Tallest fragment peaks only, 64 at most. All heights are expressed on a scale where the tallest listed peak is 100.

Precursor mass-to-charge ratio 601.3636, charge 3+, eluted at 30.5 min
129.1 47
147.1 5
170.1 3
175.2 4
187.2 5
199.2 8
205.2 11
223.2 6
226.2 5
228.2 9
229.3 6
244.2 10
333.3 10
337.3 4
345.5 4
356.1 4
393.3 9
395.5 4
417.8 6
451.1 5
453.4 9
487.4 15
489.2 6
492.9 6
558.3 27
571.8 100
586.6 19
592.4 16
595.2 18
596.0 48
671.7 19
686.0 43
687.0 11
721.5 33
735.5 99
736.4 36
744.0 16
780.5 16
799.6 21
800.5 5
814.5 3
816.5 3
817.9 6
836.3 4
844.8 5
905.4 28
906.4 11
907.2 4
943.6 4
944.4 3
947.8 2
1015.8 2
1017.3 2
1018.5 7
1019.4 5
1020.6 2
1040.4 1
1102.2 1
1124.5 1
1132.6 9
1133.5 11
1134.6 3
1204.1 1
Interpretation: LHGRTLRPALVGVVKDA, almost certain, 98%
Modifications: none
Elemental formula: C80H140N26O21
Explained intensity: 40%
Cleavages seen: 6 of 16
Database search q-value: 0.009
Measured neutral mass: 1801.069 Da
Fragment matches:
129.1 47 ?
147.1 5 ?
170.1 3 ?
175.2 4 ?
187.2 5 y2-18
199.2 8 ?
205.2 11 y2
223.2 6 a2
226.2 5 ?
228.2 9 ?
229.3 6 ?
244.2 10 ?
333.3 10 y3
337.3 4 ?
345.5 4 ?
356.1 4 ?
393.3 9 ?
395.5 4 ?
417.8 6 b7^2+
451.1 5 ?
453.4 9 ?
487.4 15 ?
489.2 6 ?
492.9 6 b9-18^2+
558.3 27 b10^2+
571.8 100 b16^3+
586.6 19 ?
592.4 16 ?
595.2 18 ?
596.0 48 ?
671.7 19 ?
686.0 43 b13^2+
687.0 11 ?
721.5 33 ?
735.5 99 b14^2+
736.4 36 ?
744.0 16 ?
780.5 16 ?
799.6 21 b15^2+
800.5 5 ?
814.5 3 ?
816.5 3 ?
817.9 6 ?
836.3 4 y16-18^2+
844.8 5 ?
905.4 28 ?
906.4 11 ?
907.2 4 ?
943.6 4 ?
944.4 3 ?
947.8 2 ?
1015.8 2 ?
1017.3 2 ?
1018.5 7 ?
1019.4 5 ?
1020.6 2 ?
1040.4 1 ?
1102.2 1 ?
1124.5 1 ?
1132.6 9 ?
1133.5 11 ?
1134.6 3 ?
1204.1 1 ?

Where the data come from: Organism: Mus musculus. The sample: strain: Swiss; material: brain synaptic membrane fraction; time: postnatal day 15; extract: immunoprecipitation, on-bead tryptic digest. Enzyme: trypsin. MS instrument: Orbitrap Fusion Lumos | fragmentation: HCD. Fragments were measured at unit resolution, so match them within 0.5 m/z.